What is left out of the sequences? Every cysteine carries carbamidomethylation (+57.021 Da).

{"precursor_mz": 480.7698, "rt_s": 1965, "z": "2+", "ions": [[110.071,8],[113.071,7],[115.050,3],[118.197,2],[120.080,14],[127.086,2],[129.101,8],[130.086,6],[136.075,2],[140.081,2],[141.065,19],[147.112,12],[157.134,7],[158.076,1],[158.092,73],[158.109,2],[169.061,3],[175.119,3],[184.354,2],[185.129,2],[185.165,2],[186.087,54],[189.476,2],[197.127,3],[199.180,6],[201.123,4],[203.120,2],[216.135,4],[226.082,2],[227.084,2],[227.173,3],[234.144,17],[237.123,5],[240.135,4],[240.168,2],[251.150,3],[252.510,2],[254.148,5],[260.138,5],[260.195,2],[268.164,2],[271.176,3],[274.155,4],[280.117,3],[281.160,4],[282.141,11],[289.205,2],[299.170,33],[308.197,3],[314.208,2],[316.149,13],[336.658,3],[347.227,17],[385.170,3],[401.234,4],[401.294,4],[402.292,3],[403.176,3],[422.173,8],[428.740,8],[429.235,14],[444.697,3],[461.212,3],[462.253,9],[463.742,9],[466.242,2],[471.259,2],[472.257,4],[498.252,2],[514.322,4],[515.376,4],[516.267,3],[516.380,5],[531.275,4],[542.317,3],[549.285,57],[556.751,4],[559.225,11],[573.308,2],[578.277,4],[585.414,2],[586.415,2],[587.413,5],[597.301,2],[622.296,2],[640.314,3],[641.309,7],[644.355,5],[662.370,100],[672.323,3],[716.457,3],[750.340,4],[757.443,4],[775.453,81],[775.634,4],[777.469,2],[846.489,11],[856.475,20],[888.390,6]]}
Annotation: 129.101 is y1-H2O | 130.086 is y1-NH3 | 147.112 is y1 | 157.134 is internal AL-CO | 158.092 is a2 | 169.061 is b2-NH3 | 185.129 is internal AL | 186.087 is b2 | 199.180 is internal LL-CO | 201.123 is internal LS | 216.135 is y2-H2O | 227.173 is internal LL | 234.144 is y2 | 271.176 is a3 | 281.160 is b3-H2O | 282.141 is b3-NH3 | 299.170 is b3 | 314.208 is internal LLS | 316.149 is internal LSD | 347.227 is y3 | 429.235 is internal LLSD | 462.253 is y4 | 472.257 is precursor-NH3^2 | 531.275 is y5-H2O | 549.285 is y5 | 644.355 is y6-H2O | 662.370 is y6 | 757.443 is y7-H2O | 775.453 is y7 | 846.489 is y8
Rank 1: NALLSDISK (secure, 99%)
Elemental formula: C41H73N11O15
Intensity explained: 67%
Bond coverage: 8 of 8
From protein: WAS/WASL-interacting protein family member 1 (WIPF1, O43516)
Protein positions: 34-42
Neutral mass: 959.525 Da

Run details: The origin of the sample is Homo sapiens. Proteomic analysis of colon biopsy tissue from ulcerative colitis patients, comparing responders and non-responders to infliximab, and severe versus mild disease without infliximab history. The aim is to identify candidate drug targets and predictors of non-response to infliximab. Conditions of this sample: material: colon biopsy tissue; clinical group: severe ulcerative colitis; treatment: none (no infliximab history). Protease: trypsin. The peptide ions were fragmented by HCD; the mass spectrometer was Orbitrap Exploris 480.